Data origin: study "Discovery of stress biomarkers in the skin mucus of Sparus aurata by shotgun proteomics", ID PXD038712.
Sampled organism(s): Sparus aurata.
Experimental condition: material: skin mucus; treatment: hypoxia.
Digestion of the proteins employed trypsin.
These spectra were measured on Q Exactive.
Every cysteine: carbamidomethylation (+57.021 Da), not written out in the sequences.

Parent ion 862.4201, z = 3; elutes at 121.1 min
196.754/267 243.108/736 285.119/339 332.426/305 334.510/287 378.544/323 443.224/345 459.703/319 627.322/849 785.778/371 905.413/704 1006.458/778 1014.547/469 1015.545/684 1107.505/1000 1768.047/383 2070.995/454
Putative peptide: NGALSPSPTSPGPTTLTTYDFASFR
Conf.: probable
Alternatives: none
PTMs: none; Elemental formula: C115H173N29O39; Calculated monoisotopic mass: 2584.2445 Da; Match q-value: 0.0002; Organism: Sparus aurata
Identified fragments: 243.108 -> b3, 443.224 -> b5, 905.413 -> y7, 1006.458 -> y8, 1107.505 -> y9